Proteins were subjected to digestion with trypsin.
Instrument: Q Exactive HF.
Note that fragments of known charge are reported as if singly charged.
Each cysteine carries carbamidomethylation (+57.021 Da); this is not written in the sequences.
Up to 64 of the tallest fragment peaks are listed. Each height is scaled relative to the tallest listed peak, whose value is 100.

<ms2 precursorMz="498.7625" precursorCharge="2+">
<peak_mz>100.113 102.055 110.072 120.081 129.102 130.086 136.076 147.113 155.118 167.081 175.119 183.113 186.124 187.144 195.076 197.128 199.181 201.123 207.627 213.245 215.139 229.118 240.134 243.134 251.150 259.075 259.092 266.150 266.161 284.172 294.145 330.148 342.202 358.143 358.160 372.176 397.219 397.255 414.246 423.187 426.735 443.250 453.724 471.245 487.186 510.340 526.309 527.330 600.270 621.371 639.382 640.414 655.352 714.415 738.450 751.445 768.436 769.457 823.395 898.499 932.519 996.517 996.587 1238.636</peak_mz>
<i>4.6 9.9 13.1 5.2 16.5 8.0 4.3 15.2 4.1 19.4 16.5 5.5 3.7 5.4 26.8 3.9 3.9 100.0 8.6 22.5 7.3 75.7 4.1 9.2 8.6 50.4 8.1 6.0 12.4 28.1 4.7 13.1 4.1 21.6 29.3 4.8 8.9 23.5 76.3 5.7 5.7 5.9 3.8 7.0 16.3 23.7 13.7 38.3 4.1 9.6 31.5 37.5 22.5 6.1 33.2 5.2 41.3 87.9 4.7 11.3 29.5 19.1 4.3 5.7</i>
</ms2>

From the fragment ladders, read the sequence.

The neutral mass calculated from the precursor m/z 498.7625 and charge 2+ is 995.510 Da.

y series, read from the C-terminus, beginning at water plus a proton (19.018):
y1 147.113: +128.095 = K
y2 284.172: +137.059 = H
y3 397.255: +113.083 = L/I
y4 510.340: +113.085 = L/I
y5 639.382: +129.042 = E
y6 738.450: +99.068 = V
Going from the last y ion to the whole peptide (MH+): 258.07 = possibly E + E

b series from the N-terminal end, starting value H+ (1.007):
b2 259.075: +258.068 = possibly E + E
b3 358.143: +99.068 = V
b4 487.186: +129.043 = E
b5 600.270: +113.084 = L/I
The whole peptide (MH+ - H2O) lies 378.24 above the last b ion, matching a gap (residues unknown)

Sequence with mass gaps: <gap 258.068>VELLHK. Read L as L or I.

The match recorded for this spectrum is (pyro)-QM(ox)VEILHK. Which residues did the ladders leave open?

(pyro)-QM(ox) accounts for the 258.068 gap (calc. 258.067).
Whole peptide: calculated 995.511 Da, measured 995.510.

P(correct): 0.99
Marked peaks:
y1+ +K	147.113
y2+ +H	284.172
y3+ +L	397.255
y4+ +I	510.340
y5+ +E	639.382
y6+ +V	738.450
y7++ +M(ox)	443.250
b2+ +(pyro)-QM(ox)	259.075
b3+ +V	358.143
b4+ +E	487.186
b5+ +I	600.270
y1-H2O+	129.102
y1-NH3+	130.086
y2-H2O+	266.161
y5-H2O+	621.371
b2-CH4SO+	195.076
b3-CH4SO+	294.145
b4-CH4SO+	423.187
a3+	330.148
precursor+	996.517
internal-VEI	342.202
imm E	102.055
imm H	110.072